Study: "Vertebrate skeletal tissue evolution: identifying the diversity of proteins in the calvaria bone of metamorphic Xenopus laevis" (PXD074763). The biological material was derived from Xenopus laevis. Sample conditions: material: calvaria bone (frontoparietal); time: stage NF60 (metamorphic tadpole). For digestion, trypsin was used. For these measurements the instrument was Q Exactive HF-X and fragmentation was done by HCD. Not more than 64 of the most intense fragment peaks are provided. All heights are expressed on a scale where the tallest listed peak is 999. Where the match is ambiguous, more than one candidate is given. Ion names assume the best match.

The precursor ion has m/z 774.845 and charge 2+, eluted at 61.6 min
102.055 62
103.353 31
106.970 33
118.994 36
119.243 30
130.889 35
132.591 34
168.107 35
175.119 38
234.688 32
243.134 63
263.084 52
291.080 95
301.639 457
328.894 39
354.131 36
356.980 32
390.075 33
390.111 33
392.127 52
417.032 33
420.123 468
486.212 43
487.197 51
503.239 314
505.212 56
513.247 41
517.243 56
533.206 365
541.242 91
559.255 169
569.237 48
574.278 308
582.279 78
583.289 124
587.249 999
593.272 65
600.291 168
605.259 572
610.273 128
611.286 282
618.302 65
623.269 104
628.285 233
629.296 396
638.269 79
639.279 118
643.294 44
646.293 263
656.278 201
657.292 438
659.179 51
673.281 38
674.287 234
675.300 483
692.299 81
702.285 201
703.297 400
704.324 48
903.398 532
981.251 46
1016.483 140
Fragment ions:
y8: 903.398
b3: 420.123
b4: 533.206
y4: 503.239
y5: 574.278
b5: 646.293
b5-H2O: 628.285
y9: 1016.483
b2: 291.080
imm(E): 102.055
a4: 505.212
a2: 263.084
a3: 392.127
y4-NH3: 486.212
y1: 175.119
Putative peptide: C[+39.9949]FELIEAEAPAC[+57.0215]R - 75%
Precursor neutral mass: 1547.675 Da